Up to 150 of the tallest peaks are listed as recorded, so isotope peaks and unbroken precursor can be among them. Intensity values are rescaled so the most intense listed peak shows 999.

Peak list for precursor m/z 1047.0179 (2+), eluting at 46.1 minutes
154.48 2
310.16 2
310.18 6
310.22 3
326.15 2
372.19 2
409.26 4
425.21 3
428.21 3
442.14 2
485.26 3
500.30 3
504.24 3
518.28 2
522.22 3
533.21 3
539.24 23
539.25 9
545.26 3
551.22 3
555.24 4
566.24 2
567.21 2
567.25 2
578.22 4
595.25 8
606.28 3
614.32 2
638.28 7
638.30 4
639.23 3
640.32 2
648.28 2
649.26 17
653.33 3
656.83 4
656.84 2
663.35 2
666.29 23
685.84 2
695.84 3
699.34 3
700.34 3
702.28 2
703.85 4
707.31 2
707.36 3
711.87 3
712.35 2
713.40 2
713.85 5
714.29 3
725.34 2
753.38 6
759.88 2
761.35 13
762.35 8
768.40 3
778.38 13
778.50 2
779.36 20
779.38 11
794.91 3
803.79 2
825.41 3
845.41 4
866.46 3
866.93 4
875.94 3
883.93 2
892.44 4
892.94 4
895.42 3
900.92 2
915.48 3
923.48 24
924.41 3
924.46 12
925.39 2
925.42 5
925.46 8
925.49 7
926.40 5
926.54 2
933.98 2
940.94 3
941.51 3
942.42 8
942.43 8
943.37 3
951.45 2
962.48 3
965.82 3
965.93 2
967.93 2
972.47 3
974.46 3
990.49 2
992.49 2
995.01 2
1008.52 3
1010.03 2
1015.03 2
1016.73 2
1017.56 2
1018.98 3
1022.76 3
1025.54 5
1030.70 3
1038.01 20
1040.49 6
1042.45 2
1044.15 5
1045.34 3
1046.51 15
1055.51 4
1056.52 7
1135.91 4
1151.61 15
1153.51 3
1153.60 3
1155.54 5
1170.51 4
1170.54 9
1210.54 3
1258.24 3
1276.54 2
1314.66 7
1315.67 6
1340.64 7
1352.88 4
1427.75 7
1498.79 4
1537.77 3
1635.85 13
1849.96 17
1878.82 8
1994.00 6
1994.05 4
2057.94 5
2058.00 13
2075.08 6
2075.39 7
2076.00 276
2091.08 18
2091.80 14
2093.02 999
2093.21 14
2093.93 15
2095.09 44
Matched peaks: 310.18 = y2 +YK | 425.21 = y3 +D | 539.24 = y4 +N | 753.38 = y6 +TI | 866.46 = y7 +I | 923.48 = y8 +G | 1151.61 = y10 +ID | 1314.66 = y11 +Y | 1427.75 = y12 +L | 1498.79 = y13 +A | 1635.85 = y14 +H | 875.94 = y15²⁺ +D | 1849.96 = y16 +V | 925.49 = y16²⁺ | 595.25 = b5 | 666.29 = b6 +A | 779.36 = b7 +L | 942.43 = b8 +Y | 1055.51 = b9 +I | 1170.54 = b10 +D | 1340.64 = b12 +GI | 892.44 = b16²⁺ | 522.22 = y4-NH3 | 866.93 = y15-H2O²⁺ | 974.46 = y17-NH3²⁺ | 578.22 = b5-NH3 | 648.28 = b6-H2O | 649.26 = b6-NH3 | 761.35 = b7-H2O | 924.41 = b8-H2O | 925.42 = b8-NH3 | 1153.51 = b10-NH3 | 1210.54 = b11-NH3 | 712.35 = b13-H2O²⁺ | 1537.77 = b14-NH3 | 883.93 = b16-NH3²⁺ | 567.25 = a5 | 1038.01 = p-H2O²⁺ | 2093.02 = p | 762.35 = b7-H2O 13C | 892.94 = b16²⁺ 13C | 1315.67 = y11 13C
Match: QDVDHALYIDGITINDYK, high, 90%
PTMs: none | Chemical formula: C93H141N23O32 | Bond coverage: 14 of 17 | Observed mass: 2092.021 Da

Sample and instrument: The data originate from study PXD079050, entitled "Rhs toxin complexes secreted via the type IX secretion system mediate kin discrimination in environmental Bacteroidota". The material is from Chryseobacterium nematophagum. The digest was prepared with trypsin. Mass spectrometer: timsTOF HT.